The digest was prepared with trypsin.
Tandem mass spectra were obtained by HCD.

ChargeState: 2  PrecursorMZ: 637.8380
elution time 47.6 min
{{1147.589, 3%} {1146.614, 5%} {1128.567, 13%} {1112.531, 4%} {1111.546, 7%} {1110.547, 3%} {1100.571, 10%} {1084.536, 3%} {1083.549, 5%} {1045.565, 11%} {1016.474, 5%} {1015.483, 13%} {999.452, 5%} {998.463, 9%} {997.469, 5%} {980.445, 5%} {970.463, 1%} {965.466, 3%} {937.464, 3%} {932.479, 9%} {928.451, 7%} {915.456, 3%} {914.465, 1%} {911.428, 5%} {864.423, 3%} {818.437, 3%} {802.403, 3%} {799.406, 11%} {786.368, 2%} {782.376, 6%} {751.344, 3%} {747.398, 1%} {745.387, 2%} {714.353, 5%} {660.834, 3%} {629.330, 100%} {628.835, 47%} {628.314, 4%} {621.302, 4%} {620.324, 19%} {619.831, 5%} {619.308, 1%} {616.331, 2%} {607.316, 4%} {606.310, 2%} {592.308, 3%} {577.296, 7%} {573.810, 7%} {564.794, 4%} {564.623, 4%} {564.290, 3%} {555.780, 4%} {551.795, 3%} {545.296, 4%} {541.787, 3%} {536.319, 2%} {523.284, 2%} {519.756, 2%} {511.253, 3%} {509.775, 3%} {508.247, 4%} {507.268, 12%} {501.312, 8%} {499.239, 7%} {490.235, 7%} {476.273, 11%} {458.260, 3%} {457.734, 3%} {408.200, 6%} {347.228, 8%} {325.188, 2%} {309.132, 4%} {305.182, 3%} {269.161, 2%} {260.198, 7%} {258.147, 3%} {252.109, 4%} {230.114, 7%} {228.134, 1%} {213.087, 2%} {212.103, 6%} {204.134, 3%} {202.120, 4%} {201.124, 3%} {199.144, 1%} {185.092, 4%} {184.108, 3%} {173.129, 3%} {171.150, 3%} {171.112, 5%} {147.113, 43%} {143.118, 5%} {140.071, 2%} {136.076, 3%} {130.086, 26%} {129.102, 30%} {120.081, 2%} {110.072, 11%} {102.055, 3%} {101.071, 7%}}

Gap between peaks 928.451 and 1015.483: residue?
The gap equals 87.032 and corresponds to serine (S), which has a residue mass of 87.032.

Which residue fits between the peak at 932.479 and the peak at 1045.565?
The separation is 113.086, consistent with leucine or isoleucine (L/I) at residue mass 113.084.

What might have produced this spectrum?
1) QTLNARDESIK (prob. 0.99)

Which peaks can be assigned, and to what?
101.071: a1; 102.055: E immonium; 129.102: y1-H2O; 130.086: y1-NH3; 147.113: y1; 173.129: internal-SI-CO; 201.124: internal-SI; 202.120: a2; 212.103: b2-H2O; 213.087: b2-NH3; 228.134: internal-LN; 230.114: b2; 260.198: y2; 325.188: b3-H2O; 347.228: y3; 458.260: y4-H2O; 476.273: y4; 499.239: b9-H2O^2+; 508.247: b9^2+; 511.253: b5-NH3; 523.284: y9^2+; 555.780: b10-H2O^2+; 573.810: y10^2+; 628.835: precursor-H2O^2+; 629.330: precursor-NH3^2+; 747.398: y6; 782.376: b7-NH3; 799.406: b7; 818.437: y7; 911.428: b8-NH3; 914.465: y8-H2O; 915.456: y8-NH3; 928.451: b8; 932.479: y8; 997.469: b9-H2O; 998.463: b9-NH3; 1015.483: b9; 1045.565: y9; 1100.571: a10; 1110.547: b10-H2O; 1111.546: b10-NH3; 1128.567: b10; 1146.614: y10

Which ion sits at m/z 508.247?
For m/z 508.247, the assignment is b9^2+: the first 9 residues (QTLNARDES), charge 2+.

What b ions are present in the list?
b2, b7, b8, b9 and b10.